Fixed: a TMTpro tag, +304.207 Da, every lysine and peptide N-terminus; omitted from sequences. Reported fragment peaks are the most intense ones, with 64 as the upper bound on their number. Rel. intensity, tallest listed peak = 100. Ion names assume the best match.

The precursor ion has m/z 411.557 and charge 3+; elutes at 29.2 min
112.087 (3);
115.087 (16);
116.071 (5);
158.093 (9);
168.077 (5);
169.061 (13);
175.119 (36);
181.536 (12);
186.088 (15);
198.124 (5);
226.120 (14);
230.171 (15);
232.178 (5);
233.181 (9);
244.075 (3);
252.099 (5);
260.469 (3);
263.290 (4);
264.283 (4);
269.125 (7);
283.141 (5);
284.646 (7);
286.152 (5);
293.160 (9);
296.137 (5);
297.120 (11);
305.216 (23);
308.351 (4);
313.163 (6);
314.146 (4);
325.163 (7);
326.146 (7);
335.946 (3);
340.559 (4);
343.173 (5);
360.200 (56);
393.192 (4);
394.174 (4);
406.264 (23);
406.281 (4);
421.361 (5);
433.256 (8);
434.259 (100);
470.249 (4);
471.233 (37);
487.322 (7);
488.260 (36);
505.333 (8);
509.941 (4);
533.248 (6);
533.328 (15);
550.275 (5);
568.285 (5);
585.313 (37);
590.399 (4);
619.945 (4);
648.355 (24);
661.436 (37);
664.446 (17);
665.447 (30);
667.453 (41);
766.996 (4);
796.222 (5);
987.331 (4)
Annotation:
175.12,y(1) +R
360.20,y(3) +GQ
488.26,y(4) +Q
585.31,y(5) +P
293.16,y(5)++
434.26,b(1) +E
533.33,b(2) +V
648.36,b(3) +D
158.09,y(1)-NH3
286.15,y(2)-NH3
343.17,y(3)-NH3
470.25,y(4)-H2O
471.23,y(4)-NH3
568.29,y(5)-NH3
284.65,y(5)-NH3++
406.26,a(1)
505.33,a(2)
186.09,int QG
198.12,int PQ-CO
226.12,int PQ
283.14,int PQG
314.15,int QGQ
112.09,Imm-R-NH3
305.22,cleaved tag
Matches:
1) EVDPQGQR (99%)
Bonds covered: 6 of 7
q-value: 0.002
Protein match: Dynamin-1 (Dnm1, P39053)
Position in protein: 192-199
Organism: Mus musculus
Measured neutral mass: 1231.649 Da

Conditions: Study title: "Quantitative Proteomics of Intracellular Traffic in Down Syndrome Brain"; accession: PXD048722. Sample organism: Mus musculus. The digesting enzyme was trypsin. Acquisition was done on Orbitrap Fusion.